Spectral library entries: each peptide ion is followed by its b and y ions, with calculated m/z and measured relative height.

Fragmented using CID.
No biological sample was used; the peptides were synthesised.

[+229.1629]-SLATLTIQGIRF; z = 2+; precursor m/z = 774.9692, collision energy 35
317.20 246 b1
322.19 52 y2
417.75 26 y7^2
430.29 285 b2
435.27 26 y3
474.29 26 y8^2
492.29 130 y4
501.32 337 b3
524.81 13 y9^2
560.33 39 y10^2
602.37 376 b4
616.87 26 y11^2
620.35 182 y5
692.43 999 b11^2
715.46 402 b5
733.44 298 y6
816.50 739 b6
834.48 415 y7
929.59 143 b7
947.57 311 y8
1048.61 467 y9
1057.65 221 b8
1114.67 130 b9
1119.65 493 y10
1227.75 65 b10
1232.74 311 y11

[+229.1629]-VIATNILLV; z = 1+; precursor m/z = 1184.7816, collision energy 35
442.32 50 b2
513.36 60 b3
614.41 70 b4
728.45 250 b5
841.53 539 b6
954.62 829 b7
1067.70 999 b8

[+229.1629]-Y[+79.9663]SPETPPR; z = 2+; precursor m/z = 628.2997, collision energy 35
272.17 50 y2
369.22 869 y3
470.27 949 y4
473.20 90 b1
560.23 120 b2
599.31 40 y5
657.28 20 b3
696.37 70 y6
783.40 60 y7
786.33 999 b4
887.37 290 b5
984.43 20 b6
1081.48 50 b7

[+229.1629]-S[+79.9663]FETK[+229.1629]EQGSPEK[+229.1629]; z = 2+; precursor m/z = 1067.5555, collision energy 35
376.28 130 y1
397.17 10 b1
505.32 20 y2
544.24 10 b2
602.37 200 y3
673.28 30 b3
680.90 10 y8^2
689.40 70 y4
723.36 20 b8^2
731.42 50 y9^2
746.42 110 y5
766.87 20 b9^2
774.33 20 b4
795.94 20 y10^2
815.40 30 b10^2
869.47 160 y11^2
874.48 80 y6
879.92 440 b11^2
1003.53 999 y7
1260.63 30 b6
1360.78 40 y8
1388.69 30 b7
1445.71 20 b8
1461.83 70 y9
1532.74 20 b9
1737.94 30 y11
1758.84 40 b11

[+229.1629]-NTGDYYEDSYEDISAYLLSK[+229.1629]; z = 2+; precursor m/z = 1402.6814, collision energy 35
445.26 42 b2
463.31 135 y2
502.28 21 b3
576.39 187 y3
617.31 583 b4
689.48 125 y4
765.92 10 y11^2
780.37 114 b5
852.54 135 y5
923.58 135 y6
931.47 10 y14^2
943.44 156 b6
1010.61 427 y7
1013.00 83 y15^2
1072.48 166 b7
1094.53 73 y16^2
1123.69 572 y8
1152.04 31 y17^2
1180.55 31 y18^2
1187.51 999 b8
1231.08 31 y19^2
1238.72 270 y9
1274.54 177 b9
1367.76 229 y10
1437.60 83 b10
1530.83 21 y11
1566.64 146 b11
1617.86 562 y12
1681.67 427 b12
1732.88 146 y13
1794.75 146 b13
1861.93 83 y14
1881.79 31 b14
1952.82 52 b15

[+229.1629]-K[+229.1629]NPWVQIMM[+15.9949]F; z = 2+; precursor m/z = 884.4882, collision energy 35
313.12 43 y2
444.16 58 y3
542.34 101 b5^2
557.25 14 y4
587.43 101 b1
606.37 449 b6^2
662.91 912 b7^2
685.30 43 y5
701.47 217 b2
728.43 999 b8^2
784.37 29 y6
798.52 29 b3
801.95 666 b9^2
984.60 116 b4
1067.51 87 y8
1083.67 319 b5
1181.55 14 y9
1211.73 130 b6
1324.81 159 b7
1455.85 72 b8

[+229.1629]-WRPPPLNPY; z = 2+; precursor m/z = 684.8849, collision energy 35
279.13 470 y2
383.73 20 b4^2
393.18 50 y3
416.25 90 b1
432.26 60 b5^2
477.26 10 y8^2
488.80 160 b6^2
545.82 999 b7^2
572.35 420 b2
594.35 549 b8^2
603.31 340 y5
669.40 30 b3
700.37 40 y6
797.42 440 y7
863.51 10 b5
953.52 110 y8
976.59 250 b6
1090.64 899 b7

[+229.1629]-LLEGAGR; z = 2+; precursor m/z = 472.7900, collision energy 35
175.12 160 y1
232.14 20 y2
301.67 10 y6^2
303.18 20 y3
343.25 440 b1
360.20 999 y4
456.34 330 b2
489.24 170 y5
585.38 979 b3
602.33 529 y6
642.40 290 b4
713.44 480 b5
770.46 460 b6

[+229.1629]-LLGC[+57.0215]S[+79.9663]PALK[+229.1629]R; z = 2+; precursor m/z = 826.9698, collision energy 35
343.25 110 b1
407.28 20 y5^2
456.34 150 b2
490.78 20 y6^2
513.36 70 b3
532.38 170 y2
599.30 20 y8^2
645.46 110 y3
655.85 60 y9^2
673.39 70 b4
716.50 60 y4
739.91 70 b9^2
813.55 999 y5
840.39 30 b5
937.44 10 b6
980.55 40 y6
1008.48 50 b7
1121.56 120 b8
1140.58 30 y7
1197.60 80 y8
1310.69 40 y9
1478.82 110 b9

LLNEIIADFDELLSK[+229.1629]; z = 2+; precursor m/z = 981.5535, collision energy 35
341.22 20 b3
376.28 639 y1
463.31 839 y2
470.26 150 b4
540.81 20 y7^2
576.39 490 y3
583.34 250 b5
598.32 40 y8^2
633.84 30 y9^2
689.48 360 y4
690.38 60 y10^2
696.43 290 b6
746.93 40 y11^2
767.47 210 b7
811.45 60 y12^2
818.52 280 y5
868.47 370 y13^2
882.49 250 b8
925.01 90 y14^2
933.55 460 y6
1029.56 170 b9
1080.61 470 y7
1144.59 180 b10
1195.64 719 y8
1266.68 999 y9
1273.63 290 b11
1379.76 639 y10
1386.72 380 b12
1492.85 100 y11
1499.80 529 b13
1586.83 490 b14
1621.89 40 y12

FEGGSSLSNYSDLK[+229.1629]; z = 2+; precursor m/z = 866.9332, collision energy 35
277.12 20 b2
334.14 20 b3
376.28 470 y1
391.16 20 b4
478.19 50 b5
489.36 350 y2
528.28 20 y7^2
565.23 30 b6
604.39 220 y3
628.34 40 y9^2
671.86 40 y10^2
678.31 100 b7
691.42 659 y4
700.37 130 y11^2
728.88 390 y12^2
765.34 110 b8
793.40 100 y13^2
854.48 470 y5
879.38 50 b9
968.53 410 y6
1042.45 120 b10
1055.56 999 y7
1129.48 60 b11
1168.64 170 y8
1244.51 160 b12
1255.67 200 y9
1342.71 50 y10
1357.59 170 b13
1456.75 30 y12